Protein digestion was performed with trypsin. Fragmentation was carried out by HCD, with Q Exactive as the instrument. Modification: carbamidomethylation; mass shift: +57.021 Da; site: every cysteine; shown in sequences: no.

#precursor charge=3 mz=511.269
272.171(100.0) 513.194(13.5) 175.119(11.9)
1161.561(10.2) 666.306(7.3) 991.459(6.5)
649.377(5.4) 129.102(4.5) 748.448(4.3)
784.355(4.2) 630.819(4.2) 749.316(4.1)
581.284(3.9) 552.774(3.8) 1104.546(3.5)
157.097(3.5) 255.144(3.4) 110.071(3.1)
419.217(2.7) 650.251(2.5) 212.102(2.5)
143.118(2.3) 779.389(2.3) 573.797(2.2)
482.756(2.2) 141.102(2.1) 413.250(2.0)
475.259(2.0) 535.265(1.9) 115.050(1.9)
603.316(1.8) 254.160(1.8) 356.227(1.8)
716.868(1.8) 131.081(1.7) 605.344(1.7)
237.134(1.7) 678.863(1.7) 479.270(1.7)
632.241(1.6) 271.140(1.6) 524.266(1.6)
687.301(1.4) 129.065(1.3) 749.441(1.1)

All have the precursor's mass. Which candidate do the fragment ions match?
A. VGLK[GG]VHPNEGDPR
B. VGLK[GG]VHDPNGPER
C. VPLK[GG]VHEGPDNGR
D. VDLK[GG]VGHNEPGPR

Chosen: A (VGLK[GG]VHPNEGDPR). Matched b and y ions by option: 8 for A, 5 for B, 2 for C and 4 for D.

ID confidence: 98%
Fragment annotation:
ion	m/z
y1	175.119
y2	272.171
y6	687.301
y7	784.355
y12++	716.868
b2	157.097
b6	748.448
b11++	630.819
y2-H2O	254.160
y2-NH3	255.144
a2	129.102
int. PN	212.102
int. VH	237.134
int. LK[GG]	356.227
int. GLK[GG]	413.250
int. K[GG]VH	479.270
int. PNEGD	513.194
imm H	110.071